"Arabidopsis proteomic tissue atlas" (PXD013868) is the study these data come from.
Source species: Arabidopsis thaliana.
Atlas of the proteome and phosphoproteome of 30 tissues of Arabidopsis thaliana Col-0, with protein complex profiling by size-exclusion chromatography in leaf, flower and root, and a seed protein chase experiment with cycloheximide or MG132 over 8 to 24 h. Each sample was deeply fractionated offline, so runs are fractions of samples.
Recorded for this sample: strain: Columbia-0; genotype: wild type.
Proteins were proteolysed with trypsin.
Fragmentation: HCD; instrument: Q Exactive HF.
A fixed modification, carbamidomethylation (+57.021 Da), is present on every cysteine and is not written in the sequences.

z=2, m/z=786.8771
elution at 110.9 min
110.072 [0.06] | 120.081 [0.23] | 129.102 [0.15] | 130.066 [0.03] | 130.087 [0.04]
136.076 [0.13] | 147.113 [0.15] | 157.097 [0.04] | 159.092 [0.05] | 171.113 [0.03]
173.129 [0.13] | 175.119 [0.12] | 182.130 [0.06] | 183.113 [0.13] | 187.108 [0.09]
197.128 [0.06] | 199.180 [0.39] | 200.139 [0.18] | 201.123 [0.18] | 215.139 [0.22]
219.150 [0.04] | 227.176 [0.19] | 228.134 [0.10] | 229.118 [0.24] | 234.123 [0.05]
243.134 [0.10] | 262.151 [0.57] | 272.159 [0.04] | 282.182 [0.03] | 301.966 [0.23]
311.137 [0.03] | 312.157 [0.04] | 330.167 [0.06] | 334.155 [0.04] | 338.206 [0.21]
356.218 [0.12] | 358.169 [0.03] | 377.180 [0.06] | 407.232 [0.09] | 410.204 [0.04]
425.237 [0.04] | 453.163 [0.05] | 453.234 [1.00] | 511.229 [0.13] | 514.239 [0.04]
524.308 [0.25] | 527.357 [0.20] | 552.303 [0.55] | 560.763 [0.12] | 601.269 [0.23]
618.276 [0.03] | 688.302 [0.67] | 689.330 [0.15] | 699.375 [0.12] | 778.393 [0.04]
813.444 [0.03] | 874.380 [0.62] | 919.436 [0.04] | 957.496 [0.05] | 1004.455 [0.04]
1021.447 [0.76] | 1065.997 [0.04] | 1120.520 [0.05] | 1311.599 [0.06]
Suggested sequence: [Gln->pyro-Glu]-QLLDVFWSSHDSR
Probability correct: 0.99
Lower-ranked matches: none found
PTMs: cyclisation to pyroglutamate on the N-terminus; Theoretical neutral mass: 1571.7369 Da; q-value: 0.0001; Neutral mass: 1571.740 Da
Fragment ions:
110.072 [0.06] imm H | 120.081 [0.23] imm F | 129.102 [0.15] n/a | 130.066 [0.03] n/a | 130.087 [0.04] n/a
136.076 [0.13] n/a | 147.113 [0.15] n/a | 157.097 [0.04] n/a | 159.092 [0.05] imm W | 171.113 [0.03] n/a
173.129 [0.13] n/a | 175.119 [0.12] y1 | 182.130 [0.06] n/a | 183.113 [0.13] n/a | 187.108 [0.09] n/a
197.128 [0.06] a2 | 199.180 [0.39] internal-LL-CO | 200.139 [0.18] n/a | 201.123 [0.18] internal-LD-CO | 215.139 [0.22] n/a
219.150 [0.04] n/a | 227.176 [0.19] internal-LL | 228.134 [0.10] n/a | 229.118 [0.24] internal-LD | 234.123 [0.05] n/a
243.134 [0.10] n/a | 262.151 [0.57] y2 | 272.159 [0.04] n/a | 282.182 [0.03] n/a | 301.966 [0.23] n/a
311.137 [0.03] n/a | 312.157 [0.04] n/a | 330.167 [0.06] n/a | 334.155 [0.04] internal-FW | 338.206 [0.21] b3
356.218 [0.12] n/a | 358.169 [0.03] n/a | 377.180 [0.06] y3 | 407.232 [0.09] n/a | 410.204 [0.04] n/a
425.237 [0.04] a4 | 453.163 [0.05] n/a | 453.234 [1.00] b4 | 511.229 [0.13] y8++ | 514.239 [0.04] y4
524.308 [0.25] a5 | 527.357 [0.20] n/a | 552.303 [0.55] b5 | 560.763 [0.12] y9++ | 601.269 [0.23] y5
618.276 [0.03] y10++ | 688.302 [0.67] y6 | 689.330 [0.15] n/a | 699.375 [0.12] b6 | 778.393 [0.04] n/a
813.444 [0.03] n/a | 874.380 [0.62] y7 | 919.436 [0.04] n/a | 957.496 [0.05] n/a | 1004.455 [0.04] n/a
1021.447 [0.76] y8 | 1065.997 [0.04] n/a | 1120.520 [0.05] y9 | 1311.599 [0.06] b11